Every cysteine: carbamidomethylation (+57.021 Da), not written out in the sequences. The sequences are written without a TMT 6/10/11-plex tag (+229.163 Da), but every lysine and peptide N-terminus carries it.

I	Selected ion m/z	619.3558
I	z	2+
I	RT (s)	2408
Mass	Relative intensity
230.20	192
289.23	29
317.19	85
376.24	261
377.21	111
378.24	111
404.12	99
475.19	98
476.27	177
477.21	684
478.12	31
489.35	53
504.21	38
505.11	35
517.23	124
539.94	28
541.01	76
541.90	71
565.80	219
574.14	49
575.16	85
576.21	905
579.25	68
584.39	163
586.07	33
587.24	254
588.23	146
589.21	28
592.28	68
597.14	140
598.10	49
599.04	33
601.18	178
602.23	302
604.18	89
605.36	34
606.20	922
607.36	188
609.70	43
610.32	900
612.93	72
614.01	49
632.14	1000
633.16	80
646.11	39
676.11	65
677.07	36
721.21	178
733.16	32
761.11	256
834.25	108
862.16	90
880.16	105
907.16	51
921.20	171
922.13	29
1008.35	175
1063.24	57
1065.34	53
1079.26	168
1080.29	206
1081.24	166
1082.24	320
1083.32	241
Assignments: 376.24: y1 +K, 477.21: y2 +T, 606.20: y3 +E, 721.21: y4 +D, 834.25: y5 +L, 921.20: y6 +S, 317.19: b1 +S, 404.12: b2 +S, 517.23: b3 +L, 632.14: b4 +D, 761.11: b5 +E, 862.16: b6 +T, 604.18: a4, 610.32: precursor-H2O++, 478.12: y2 M+1, 607.36: y3 M+1, 633.16: b4 M+1, 922.13: y6 M+1
Assignment: SSLDETK
How sure: very high, 99%
Runners-up: none close
Calculated monoisotopic mass: 1236.6967 Da; Precursor error: +0.3 ppm; Protein: Paralemmin-3 (Palm3, A2TJV2); Position in protein: 544-550; Protein's organism: Mus musculus; Precursor neutral mass: 1236.697 Da

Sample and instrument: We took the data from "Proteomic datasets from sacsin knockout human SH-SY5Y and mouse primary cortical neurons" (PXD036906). Sampled organism(s): Mus musculus. Digestion of the proteins employed trypsin. The fragmentation method was CID. The fragment scans are low resolution (about ±0.5 m/z).